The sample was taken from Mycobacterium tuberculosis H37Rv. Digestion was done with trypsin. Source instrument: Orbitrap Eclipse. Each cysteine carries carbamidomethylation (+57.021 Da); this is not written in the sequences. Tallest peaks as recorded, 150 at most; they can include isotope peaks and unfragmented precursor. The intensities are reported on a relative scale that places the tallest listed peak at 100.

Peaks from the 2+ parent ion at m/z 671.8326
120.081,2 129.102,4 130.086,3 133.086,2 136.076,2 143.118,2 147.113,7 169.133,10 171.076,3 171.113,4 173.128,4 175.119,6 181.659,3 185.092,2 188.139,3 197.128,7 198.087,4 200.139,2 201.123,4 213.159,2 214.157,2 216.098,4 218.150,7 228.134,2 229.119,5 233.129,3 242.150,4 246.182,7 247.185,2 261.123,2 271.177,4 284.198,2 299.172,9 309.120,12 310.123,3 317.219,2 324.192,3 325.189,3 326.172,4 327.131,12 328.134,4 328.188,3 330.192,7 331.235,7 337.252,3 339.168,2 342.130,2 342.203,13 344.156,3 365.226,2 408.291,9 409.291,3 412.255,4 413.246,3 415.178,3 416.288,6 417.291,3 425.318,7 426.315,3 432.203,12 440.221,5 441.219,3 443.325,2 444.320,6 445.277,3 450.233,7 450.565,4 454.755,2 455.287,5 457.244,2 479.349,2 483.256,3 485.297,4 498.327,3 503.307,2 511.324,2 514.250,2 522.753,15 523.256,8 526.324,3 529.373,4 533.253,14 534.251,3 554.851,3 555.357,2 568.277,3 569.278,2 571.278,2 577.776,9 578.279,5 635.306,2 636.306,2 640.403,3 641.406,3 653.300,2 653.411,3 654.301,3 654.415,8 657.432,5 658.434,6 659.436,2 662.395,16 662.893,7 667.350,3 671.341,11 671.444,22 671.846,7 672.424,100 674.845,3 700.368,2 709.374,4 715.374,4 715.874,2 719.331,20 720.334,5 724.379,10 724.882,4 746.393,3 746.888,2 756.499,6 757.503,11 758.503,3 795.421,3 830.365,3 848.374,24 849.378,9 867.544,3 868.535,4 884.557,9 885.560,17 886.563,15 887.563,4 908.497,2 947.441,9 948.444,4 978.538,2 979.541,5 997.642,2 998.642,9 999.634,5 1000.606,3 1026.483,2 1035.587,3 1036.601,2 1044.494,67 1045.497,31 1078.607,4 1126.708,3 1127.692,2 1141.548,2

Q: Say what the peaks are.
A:
y1: 175.12
y3: 432.20
y4: 533.25
y5: 719.33
y6: 848.37
y7: 947.44
y8: 1044.49
y8(2+): 522.75
b2: 171.11
b3: 299.17
y3-17: 415.18
y6-18: 830.37
y8-18: 1026.48
y9-18(2+): 577.78
a2: 143.12
a3: 271.18
internal QPV: 325.19
internal PVE: 326.17
y8(2+) iso1: 523.26
y4 iso1: 534.25
y9-18(2+) iso1: 578.28
y5 iso1: 720.33
y6 iso1: 849.38
y7 iso1: 948.44
y8 iso1: 1045.50

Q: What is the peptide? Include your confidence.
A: LGQPVEWTPCR
Probability: 0.99
Looks chimeric with: QSQLQVQIAVVK (2+, m/z 670.90): y1 147.11, b2 216.10, y2 246.18, b3 344.16, y4 416.29, b4 457.24, y5 529.37, y6 657.43, y7 756.50, y8 884.56, y9 997.64